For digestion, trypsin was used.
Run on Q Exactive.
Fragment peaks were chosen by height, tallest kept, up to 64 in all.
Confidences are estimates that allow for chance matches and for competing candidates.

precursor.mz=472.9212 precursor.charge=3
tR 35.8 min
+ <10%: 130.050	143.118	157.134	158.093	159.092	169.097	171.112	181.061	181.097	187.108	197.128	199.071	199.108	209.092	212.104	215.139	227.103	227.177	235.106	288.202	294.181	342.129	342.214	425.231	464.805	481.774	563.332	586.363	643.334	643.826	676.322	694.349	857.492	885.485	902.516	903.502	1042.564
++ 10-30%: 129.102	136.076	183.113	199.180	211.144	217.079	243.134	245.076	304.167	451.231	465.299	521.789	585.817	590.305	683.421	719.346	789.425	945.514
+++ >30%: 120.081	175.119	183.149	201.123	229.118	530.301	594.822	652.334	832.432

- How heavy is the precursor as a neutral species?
  1415.742 Da, the result of (m/z minus 1.00728) times 3.

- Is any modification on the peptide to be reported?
  The answer is no.

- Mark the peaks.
  175.119 → y1 +R
451.231 → y3 +FE
425.231 → y6^2 +LER
481.774 → y7^2 +L
530.301 → y8^2 +P
594.822 → y9^2 +E
652.334 → y10^2 +D
229.118 → b2 +ID
158.093 → y1-NH3
590.305 → y4-NH3
719.346 → y5-NH3
832.432 → y6-NH3
945.514 → y7-NH3
1042.564 → y8-NH3
521.789 → y8-NH3^2
585.817 → y9-H2O^2
643.334 → y10-H2O^2
643.826 → y10-NH3^2
201.123 → a2
183.149 → int PL-CO
199.108 → int EP-CO
199.180 → int LL-CO
209.092 → int EP-H2O
211.144 → int PL
215.139 → int LE-CO
227.103 → int EP
227.177 → int LL
243.134 → int LE
245.076 → int DE
342.129 → int DEP
120.081 → imm. F

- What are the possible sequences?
  IDEPLLERFER (99%)

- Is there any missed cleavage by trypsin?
  The count is 1, after R8.

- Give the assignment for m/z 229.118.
  m/z 229.118 is b2: the first 2 residues (ID), charge 1+.

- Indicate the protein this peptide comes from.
  Tryptophan--tRNA ligase, cytoplasmic (AA0117_g11169, A0A4Q4N352, Alternaria alternata), residues 62 to 72 (not unique: other genes encoding it, 1).